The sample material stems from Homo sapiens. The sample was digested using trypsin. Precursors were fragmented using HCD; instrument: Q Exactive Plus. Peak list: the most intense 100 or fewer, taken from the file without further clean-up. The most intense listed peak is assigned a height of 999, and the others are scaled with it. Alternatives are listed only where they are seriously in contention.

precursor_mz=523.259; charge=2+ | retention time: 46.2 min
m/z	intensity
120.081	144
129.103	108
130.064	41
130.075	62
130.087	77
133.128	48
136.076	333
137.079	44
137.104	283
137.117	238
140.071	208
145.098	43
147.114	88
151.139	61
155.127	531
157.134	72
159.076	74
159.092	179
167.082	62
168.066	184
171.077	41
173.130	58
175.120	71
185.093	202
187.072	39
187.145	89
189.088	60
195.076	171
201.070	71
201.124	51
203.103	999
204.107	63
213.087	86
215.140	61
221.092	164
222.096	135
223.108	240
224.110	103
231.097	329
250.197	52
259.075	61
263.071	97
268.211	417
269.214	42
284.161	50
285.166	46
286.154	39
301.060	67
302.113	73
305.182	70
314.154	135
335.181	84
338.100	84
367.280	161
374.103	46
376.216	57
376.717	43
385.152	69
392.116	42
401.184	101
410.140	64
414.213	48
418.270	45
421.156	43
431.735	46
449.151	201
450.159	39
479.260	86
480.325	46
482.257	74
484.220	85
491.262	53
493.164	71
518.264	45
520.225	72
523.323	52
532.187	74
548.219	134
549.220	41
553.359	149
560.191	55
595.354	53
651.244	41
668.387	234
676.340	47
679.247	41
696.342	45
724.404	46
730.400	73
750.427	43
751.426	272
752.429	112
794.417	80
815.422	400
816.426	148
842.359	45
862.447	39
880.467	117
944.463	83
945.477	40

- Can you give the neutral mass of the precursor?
  Neutral mass = 2 × (m/z − 1.00728) = 1044.503 Da.

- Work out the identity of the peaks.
  155.127 [y1], 268.211 [y2], 367.280 [y3], 553.359 [y4], 668.387 [y5], 815.422 [y6], 944.463 [y7], 231.097 [b2], 493.164 [b4], 137.117 [y1-H2O], 751.426 [y6-CH4SO], 880.467 [y7-CH4SO], 213.087 [b2-H2O], 203.103 [a2], 491.262 [prec-CH4SO++], 401.184 [internal DWV], 449.151 [internal M[+15.9949]DW], 548.219 [internal M[+15.9949]DWV], 159.092 [W immonium], 204.107 [a2 13C], 269.214 [y2 13C], 450.159 [internal M[+15.9949]DW 13C], 549.220 [internal M[+15.9949]DWV 13C], 752.429 [y6-CH4SO 13C], 816.426 [y6 13C]

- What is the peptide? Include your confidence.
  TEM[+15.9949]DWVLK[+8.0142] 99%

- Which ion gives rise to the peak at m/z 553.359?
  The identity of the m/z 553.359 peak is y4: the last 4 residues (WVLK), charge 1+.

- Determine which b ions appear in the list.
  b2 and b4.

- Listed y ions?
  y1, y2, y3, y4, y5, y6 and y7.

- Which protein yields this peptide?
  Heterogeneous nuclear ribonucleoprotein F (HNRNPF, P52597), residues 91 to 98.